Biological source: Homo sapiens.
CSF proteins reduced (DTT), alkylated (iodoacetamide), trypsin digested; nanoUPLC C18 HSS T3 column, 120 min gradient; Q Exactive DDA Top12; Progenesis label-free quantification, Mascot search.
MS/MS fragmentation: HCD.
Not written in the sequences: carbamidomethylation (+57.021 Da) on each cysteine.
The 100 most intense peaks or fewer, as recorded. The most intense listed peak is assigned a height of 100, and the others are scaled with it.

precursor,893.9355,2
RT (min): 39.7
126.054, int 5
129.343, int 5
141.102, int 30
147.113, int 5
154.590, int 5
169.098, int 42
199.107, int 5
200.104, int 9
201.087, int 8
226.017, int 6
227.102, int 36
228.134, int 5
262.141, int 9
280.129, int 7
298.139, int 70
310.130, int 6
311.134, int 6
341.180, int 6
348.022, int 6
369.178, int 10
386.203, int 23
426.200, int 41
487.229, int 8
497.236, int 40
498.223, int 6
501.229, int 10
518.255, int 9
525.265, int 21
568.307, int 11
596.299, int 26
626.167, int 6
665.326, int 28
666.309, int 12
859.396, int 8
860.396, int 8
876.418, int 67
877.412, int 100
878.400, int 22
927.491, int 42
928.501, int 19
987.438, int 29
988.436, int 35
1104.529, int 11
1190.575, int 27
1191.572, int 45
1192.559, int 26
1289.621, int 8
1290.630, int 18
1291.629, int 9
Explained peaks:
  141.102 a2
  147.113 y1
  169.098 b2
  199.107 int PE-CO
  200.104 int AQ
  201.087 int EA
  227.102 int PE
  228.134 int QV
  262.141 y2
  280.129 b3-H2O
  298.139 b3
  341.180 a4
  369.178 b4
  386.203 int AQVS
  426.200 int PEAQ
  497.236 b5
  501.229 y4-NH3
  518.255 y4
  525.265 int PEAQV
  568.307 a6
  596.299 b6
  665.326 y5
  666.309 b7-NH3
  859.396 y7-H2O
  860.396 y7-H2O M+1
  877.412 y7
  987.438 y8-H2O
  988.436 y8-NH3
  1104.529 y9
  1191.572 y10
  1290.630 y11
  1291.629 y11 M+1
Best match: APEAQVSVQPN[+0.9840]FQQDK
Confidence: moderate
Other possibilities: APEAQVSVQ[+0.9840]PNFQQDK (very low)
The site of the modification is ambiguous.
Protein: Prostaglandin-H2 D-isomerase (PTGDS, P41222) | Position in protein: 23-38 | Organism: Homo sapiens